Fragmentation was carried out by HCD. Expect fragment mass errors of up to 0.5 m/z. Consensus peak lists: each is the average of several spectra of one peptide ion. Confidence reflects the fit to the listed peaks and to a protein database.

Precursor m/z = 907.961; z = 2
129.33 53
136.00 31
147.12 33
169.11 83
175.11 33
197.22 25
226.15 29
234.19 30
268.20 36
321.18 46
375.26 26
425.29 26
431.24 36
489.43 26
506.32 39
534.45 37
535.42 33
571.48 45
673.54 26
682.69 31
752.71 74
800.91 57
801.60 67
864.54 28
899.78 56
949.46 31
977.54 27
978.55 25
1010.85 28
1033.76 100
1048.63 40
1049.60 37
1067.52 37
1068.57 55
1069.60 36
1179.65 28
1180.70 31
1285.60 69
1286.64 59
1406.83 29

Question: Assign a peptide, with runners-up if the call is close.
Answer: FRSDLMNIAMTTLSSK
Match probability: 0.99

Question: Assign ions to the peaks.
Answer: y1 = 147.12; y2 = 234.19; y3 = 321.18; b8(2+) or b4-NH3 = 489.43; b4 = 506.32; y5 = 535.42; b7 = 864.54; b8 = 977.54; b9 = 1048.63; b10 = 1179.65; y13-H2O = 1406.83

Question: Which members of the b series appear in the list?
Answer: b4, b7, b8, b9 and b10.

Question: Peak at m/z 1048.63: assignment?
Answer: For m/z 1048.63, the assignment is b9: the first 9 residues (FRSDLMNIA), charge 1+.

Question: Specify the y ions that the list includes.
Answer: y1, y2, y3 and y5.